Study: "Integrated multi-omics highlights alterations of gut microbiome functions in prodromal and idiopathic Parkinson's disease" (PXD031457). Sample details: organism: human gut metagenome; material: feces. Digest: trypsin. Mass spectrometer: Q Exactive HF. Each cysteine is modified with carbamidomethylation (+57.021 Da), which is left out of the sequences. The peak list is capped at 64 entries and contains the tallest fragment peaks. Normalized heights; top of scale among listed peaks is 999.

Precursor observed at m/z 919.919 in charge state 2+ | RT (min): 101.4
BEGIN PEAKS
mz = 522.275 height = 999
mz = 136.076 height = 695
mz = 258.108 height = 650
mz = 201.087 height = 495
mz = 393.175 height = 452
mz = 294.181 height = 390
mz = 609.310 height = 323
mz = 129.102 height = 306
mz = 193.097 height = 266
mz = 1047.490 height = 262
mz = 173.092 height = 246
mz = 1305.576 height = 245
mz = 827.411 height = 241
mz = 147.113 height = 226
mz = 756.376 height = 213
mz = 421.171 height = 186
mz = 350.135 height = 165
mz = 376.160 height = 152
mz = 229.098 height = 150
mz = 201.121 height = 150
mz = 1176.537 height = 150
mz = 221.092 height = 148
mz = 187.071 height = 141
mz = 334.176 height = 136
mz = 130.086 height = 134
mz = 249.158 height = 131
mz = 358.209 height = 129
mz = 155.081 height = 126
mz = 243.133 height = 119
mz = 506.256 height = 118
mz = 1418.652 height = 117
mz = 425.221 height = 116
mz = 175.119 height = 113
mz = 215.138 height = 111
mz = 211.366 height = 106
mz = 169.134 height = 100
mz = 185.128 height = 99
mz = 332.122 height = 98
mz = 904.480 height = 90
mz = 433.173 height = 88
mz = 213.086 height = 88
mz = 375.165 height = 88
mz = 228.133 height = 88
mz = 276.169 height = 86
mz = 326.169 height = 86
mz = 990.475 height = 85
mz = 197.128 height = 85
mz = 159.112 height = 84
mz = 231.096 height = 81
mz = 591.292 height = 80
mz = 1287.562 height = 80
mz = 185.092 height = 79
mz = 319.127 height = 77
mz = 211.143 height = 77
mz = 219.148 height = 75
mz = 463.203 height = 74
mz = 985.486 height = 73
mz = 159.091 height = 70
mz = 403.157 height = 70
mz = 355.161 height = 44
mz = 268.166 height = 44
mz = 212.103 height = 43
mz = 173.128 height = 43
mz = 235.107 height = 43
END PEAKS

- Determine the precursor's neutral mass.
  Using (m/z − 1.00728) × 2, the mass is 1837.823 Da.

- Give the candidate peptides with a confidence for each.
  AEGYIEEGYAFSPMFK
Match confidence: 0.99

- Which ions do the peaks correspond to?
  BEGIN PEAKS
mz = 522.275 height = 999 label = y_4
mz = 136.076 height = 695 label = imm. Y
mz = 258.108 height = 650 label = b_3
mz = 201.087 height = 495 label = b_2
mz = 393.175 height = 452 label = a_4
mz = 294.181 height = 390 label = y_2
mz = 609.310 height = 323 label = y_5
mz = 129.102 height = 306 label = y_1-18
mz = 193.097 height = 266 label = int. GY-28
mz = 1047.490 height = 262 label = y_9
mz = 173.092 height = 246 label = a_2
mz = 1305.576 height = 245 label = y_11
mz = 827.411 height = 241 label = y_7
mz = 147.113 height = 226 label = y_1
mz = 756.376 height = 213 label = y_6
mz = 421.171 height = 186 label = b_4
mz = 350.135 height = 165 label = int. EGY
mz = 376.160 height = 152 label = ?
mz = 229.098 height = 150 label = ?
mz = 201.121 height = 150 label = ?
mz = 1176.537 height = 150 label = y_10
mz = 221.092 height = 148 label = int. GY
mz = 187.071 height = 141 label = int. EG
mz = 334.176 height = 136 label = int. GYI
mz = 130.086 height = 134 label = y_1-17
mz = 249.158 height = 131 label = ?
mz = 358.209 height = 129 label = ?
mz = 155.081 height = 126 label = ?
mz = 243.133 height = 119 label = int. IE
mz = 506.256 height = 118 label = ?
mz = 1418.652 height = 117 label = y_12
mz = 425.221 height = 116 label = y_3
mz = 175.119 height = 113 label = ?
mz = 215.138 height = 111 label = int. IE-28
mz = 211.366 height = 106 label = ?
mz = 169.134 height = 100 label = ?
mz = 185.128 height = 99 label = ?
mz = 332.122 height = 98 label = int. EGY-18
mz = 904.480 height = 90 label = ?
mz = 433.173 height = 88 label = ?
mz = 213.086 height = 88 label = ?
mz = 375.165 height = 88 label = ?
mz = 228.133 height = 88 label = ?
mz = 276.169 height = 86 label = y_2-18
mz = 326.169 height = 86 label = ?
mz = 990.475 height = 85 label = y_8
mz = 197.128 height = 85 label = ?
mz = 159.112 height = 84 label = ?
mz = 231.096 height = 81 label = ?
mz = 591.292 height = 80 label = y_5-18
mz = 1287.562 height = 80 label = y_11-18
mz = 185.092 height = 79 label = int. SP
mz = 319.127 height = 77 label = ?
mz = 211.143 height = 77 label = ?
mz = 219.148 height = 75 label = ?
mz = 463.203 height = 74 label = int. FSPM
mz = 985.486 height = 73 label = ?
mz = 159.091 height = 70 label = ?
mz = 403.157 height = 70 label = b_4-18
mz = 355.161 height = 44 label = ?
mz = 268.166 height = 44 label = ?
mz = 212.103 height = 43 label = ?
mz = 173.128 height = 43 label = ?
mz = 235.107 height = 43 label = int. YA
END PEAKS

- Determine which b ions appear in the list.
  b2, b3 and b4.

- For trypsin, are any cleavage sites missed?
  The peptide contains none.

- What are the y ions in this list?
  y1, y2, y3, y4, y5, y6, y7, y8, y9, y10, y11 and y12.

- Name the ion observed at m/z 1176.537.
  You are looking at y_10 at m/z 1176.537, which corresponds to the last 10 residues (EGYAFSPMFK), charge 1+.